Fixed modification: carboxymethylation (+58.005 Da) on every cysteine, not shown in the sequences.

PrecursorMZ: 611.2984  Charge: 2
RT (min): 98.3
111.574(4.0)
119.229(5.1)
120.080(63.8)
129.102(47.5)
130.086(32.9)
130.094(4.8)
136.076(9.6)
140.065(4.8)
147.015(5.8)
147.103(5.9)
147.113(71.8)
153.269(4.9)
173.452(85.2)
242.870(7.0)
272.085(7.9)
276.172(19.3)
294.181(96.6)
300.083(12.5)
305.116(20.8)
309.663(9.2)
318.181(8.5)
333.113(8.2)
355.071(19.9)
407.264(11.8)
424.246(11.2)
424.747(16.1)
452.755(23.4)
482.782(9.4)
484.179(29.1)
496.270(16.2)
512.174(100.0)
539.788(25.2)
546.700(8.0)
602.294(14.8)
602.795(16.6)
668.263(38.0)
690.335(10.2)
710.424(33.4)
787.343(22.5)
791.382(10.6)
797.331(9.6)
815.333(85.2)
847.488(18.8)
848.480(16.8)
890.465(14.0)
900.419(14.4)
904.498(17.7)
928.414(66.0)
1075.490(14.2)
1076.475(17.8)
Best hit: (fo)-DSSGHVGFIFK - 85%
Mods: formylation on the N-terminus | Precursor error: -0.3 ppm | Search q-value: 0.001 | Protein match: Syntenin-1 (Sdcbp, O08992) | Protein positions: 205-215 | Taxon: Mus musculus
Labelled peaks: 120.080 immonium F; 129.102 y1-H2O; 130.086 y1-NH3; 147.113 y1; 276.172 y2-H2O; 294.181 y2; 300.083 b3-H2O; 318.181 GFI internal; 407.264 y3; 424.246 y7++; 452.755 y8++; 484.179 a5; 496.270 y9++; 512.174 b5; 539.788 y10++; 602.294 precursor-H2O++; 602.795 precursor-H2O++ M+1; 668.263 b7; 710.424 y6; 797.331 b8-H2O; 815.333 b8; 847.488 y7; 900.419 a9; 904.498 y8; 928.414 b9; 1075.490 b10

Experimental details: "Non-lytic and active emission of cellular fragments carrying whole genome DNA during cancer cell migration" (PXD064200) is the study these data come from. The sample under study is from Mus musculus. Protein cleavage by trypsin. The mass spectrometer was Orbitrap Fusion.